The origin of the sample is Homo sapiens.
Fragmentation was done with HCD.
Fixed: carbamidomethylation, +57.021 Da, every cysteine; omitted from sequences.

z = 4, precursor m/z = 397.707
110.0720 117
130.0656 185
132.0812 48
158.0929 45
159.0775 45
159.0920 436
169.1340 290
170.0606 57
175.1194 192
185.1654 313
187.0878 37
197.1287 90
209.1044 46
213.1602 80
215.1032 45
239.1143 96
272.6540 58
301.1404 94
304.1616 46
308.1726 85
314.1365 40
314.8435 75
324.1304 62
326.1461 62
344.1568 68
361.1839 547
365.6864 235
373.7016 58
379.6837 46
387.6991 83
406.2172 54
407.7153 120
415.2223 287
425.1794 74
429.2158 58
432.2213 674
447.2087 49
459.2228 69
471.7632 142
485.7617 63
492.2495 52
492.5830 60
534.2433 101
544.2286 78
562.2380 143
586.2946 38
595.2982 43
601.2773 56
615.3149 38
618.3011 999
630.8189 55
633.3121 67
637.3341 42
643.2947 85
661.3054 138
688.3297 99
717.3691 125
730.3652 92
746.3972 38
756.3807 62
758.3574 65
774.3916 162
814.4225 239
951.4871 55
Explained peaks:
y(1)+ +R: 175.1194
y(2)+ +E: 304.1616
y(3)+ +G: 361.1839
y(4)+ +A: 432.2213
y(5)+ +W: 618.3011
y(6)+ +V: 717.3691
y(7)+ +P: 814.4225
y(7)++: 407.7153
y(8)+ +H: 951.4871
y(10)++ +HT: 595.2982
y(11)++ +A: 630.8189
y(12)++ +D: 688.3297
y(12)+++: 459.2228
y(13)+++ +V: 492.2495
b(2)+ +LV: 213.1602
b(6)+: 637.3341
b(7)+ +H: 774.3916
b(7)++: 387.6991
b(9)++ +PV: 485.7617
y(1)-NH3+: 158.0929
y(3)-NH3+: 344.1568
y(5)-NH3+: 601.2773
y(5)-NH3++: 301.1404
y(10)-H2O++: 586.2946
b(7)-H2O+: 756.3807
a(2)+: 185.1654
a(7)+: 746.3972
int(PV-CO): 169.1340
int(PV): 197.1287
int(AH): 209.1044
int(VD): 215.1032
int(HT): 239.1143
int(DAH): 324.1304
int(DAHT): 425.1794
int(AHTH): 447.2087
Imm-H: 110.0720
Imm-W: 159.0920
y(13)+++ isotope: 492.5830
Interpretation: LVDAHTHPVWAGER
Match probability: 99%
PTMs: none
Elemental formula: C71H106N22O20
Bonds covered: 12 of 13
Source protein: Probable imidazolonepropionase (AMDHD1, Q96NU7)
Position in protein: 83-96
Precursor neutral mass: 1586.799 Da
Residues whose order the peaks leave open: H5-T6